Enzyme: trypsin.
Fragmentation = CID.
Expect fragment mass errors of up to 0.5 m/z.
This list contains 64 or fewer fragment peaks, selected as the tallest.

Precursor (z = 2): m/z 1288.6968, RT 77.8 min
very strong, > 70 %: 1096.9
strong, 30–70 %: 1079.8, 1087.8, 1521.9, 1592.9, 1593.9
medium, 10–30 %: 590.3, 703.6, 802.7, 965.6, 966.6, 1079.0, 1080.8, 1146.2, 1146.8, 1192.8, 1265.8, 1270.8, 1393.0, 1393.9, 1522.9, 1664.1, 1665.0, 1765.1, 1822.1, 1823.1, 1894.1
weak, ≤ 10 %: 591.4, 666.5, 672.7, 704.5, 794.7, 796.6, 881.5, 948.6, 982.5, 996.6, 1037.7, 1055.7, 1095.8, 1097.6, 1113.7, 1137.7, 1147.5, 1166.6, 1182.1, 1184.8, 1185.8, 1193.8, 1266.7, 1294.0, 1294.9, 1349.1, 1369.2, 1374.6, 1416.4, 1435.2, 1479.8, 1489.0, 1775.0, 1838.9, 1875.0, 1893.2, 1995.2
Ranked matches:
#1 TIAVPTTAGTAAEVTINYVITDVQK	very strong, 99%
Modifications: none
Mass error: +1.8 ppm
Source protein: Lactaldehyde reductase (SAMN02745229_00506, A0A1M5T6Y5)
Organism: Butyrivibrio fibrisolvens
Residues whose order the peaks leave open: T1-I2, P5-T7, T21-K25
Ions assigned: 590.3 is y5 | 591.4 is y5 M+1 | 666.5 is b7-H2O | 703.6 is y6 | 704.5 is y6 M+1 | 794.7 is b9-H2O | 802.7 is y7 | 948.6 is y8-NH3 | 965.6 is y8 | 1037.7 is b12-H2O | 1055.7 is b12 | 1079.8 is y9 | 1080.8 is y9 M+1 | 1087.8 is y21-H2O 2+ | 1096.9 is y21 2+ | 1146.2 is y22 2+ | 1166.6 is b13-H2O | 1182.1 is y23 2+ | 1184.8 is b13 | 1192.8 is y10 | 1193.8 is y10 M+1 | 1265.8 is b14-H2O | 1266.7 is b14-H2O M+1 | 1294.0 is y11 | 1294.9 is y11 M+1 | 1393.0 is y12 | 1393.9 is y12 M+1 | 1479.8 is b16-H2O | 1521.9 is y13 | 1522.9 is y13 M+1 | 1592.9 is y14 | 1593.9 is y14 M+1 | 1664.1 is y15 | 1665.0 is y15 M+1 | 1765.1 is y16 | 1775.0 is b18 | 1822.1 is y17 | 1823.1 is y17 M+1 | 1875.0 is y18-H2O | 1893.2 is y18 | 1894.1 is y18 M+1